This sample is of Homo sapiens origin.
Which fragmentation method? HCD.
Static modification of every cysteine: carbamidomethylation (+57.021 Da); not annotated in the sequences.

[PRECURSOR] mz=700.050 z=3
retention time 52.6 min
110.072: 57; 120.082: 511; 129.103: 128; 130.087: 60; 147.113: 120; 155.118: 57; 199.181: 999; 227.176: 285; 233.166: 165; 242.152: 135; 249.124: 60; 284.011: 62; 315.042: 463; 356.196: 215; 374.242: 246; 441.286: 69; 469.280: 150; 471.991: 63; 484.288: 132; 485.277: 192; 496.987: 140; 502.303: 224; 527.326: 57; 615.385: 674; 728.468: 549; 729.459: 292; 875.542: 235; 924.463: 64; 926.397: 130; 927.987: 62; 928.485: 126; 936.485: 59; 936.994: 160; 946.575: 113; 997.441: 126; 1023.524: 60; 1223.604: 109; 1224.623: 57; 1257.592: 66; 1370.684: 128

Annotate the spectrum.
y1 +K 147.113
y3 +NI 374.242
y4 +Q 502.303
y5 +I 615.385
y6 +I 728.468
y7 +F 875.542
y8 +A 946.575
y17²⁺ 936.485
b2 +LL 227.176
b9 924.463
b10 +V 1023.524
b12 +EA 1223.604
b13 +F 1370.684
y1-H2O 129.103
y1-NH3 130.087
y4-H2O 484.288
y4-NH3 485.277
a2 199.181
internal IQ 242.152
internal IQN 356.196
internal IIQN 469.280
imm. H 110.072
imm. F 120.082

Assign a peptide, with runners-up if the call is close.
LLNTSNHSGVEAFIIQNIK
Probability: 99%

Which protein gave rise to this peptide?
Glomulin (GLMN, Q92990), residues 407 to 425.

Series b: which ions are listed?
b2, b9, b10, b12 and b13.

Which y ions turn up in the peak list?
y1, y3, y4, y5, y6, y7, y8 and y17.

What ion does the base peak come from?
For m/z 199.181, the assignment is a2: the first 2 residues (LL), charge 1+, minus CO.